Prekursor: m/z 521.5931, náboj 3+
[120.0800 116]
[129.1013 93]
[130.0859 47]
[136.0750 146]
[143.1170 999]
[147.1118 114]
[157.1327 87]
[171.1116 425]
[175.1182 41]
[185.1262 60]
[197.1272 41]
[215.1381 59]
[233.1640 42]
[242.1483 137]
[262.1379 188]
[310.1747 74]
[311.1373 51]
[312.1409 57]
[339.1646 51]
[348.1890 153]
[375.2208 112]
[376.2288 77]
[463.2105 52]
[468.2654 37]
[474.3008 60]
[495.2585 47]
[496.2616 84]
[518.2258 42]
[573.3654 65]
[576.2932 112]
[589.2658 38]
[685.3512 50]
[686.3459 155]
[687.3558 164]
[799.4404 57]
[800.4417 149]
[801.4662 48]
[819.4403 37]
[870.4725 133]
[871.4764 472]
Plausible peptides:
- M[Oxidation]IQEAVDALIDNSK (0.90)
Molecular formula: C65H111N17O25S
Mass error: -5.3 ppm
Explained intensity: 14%
Ion assignments: 348.1890 -> y3, 147.1118 -> y1, 576.2932 -> y5, 129.1013 -> y1-H2O, 463.2105 -> y4, 130.0859 -> y1-NH3, 518.2258 -> b4, 197.1272 -> b2-CH4SO, 589.2658 -> b5

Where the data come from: Protein cleavage by trypsin. Acquired on Orbitrap Exploris 480 with HCD.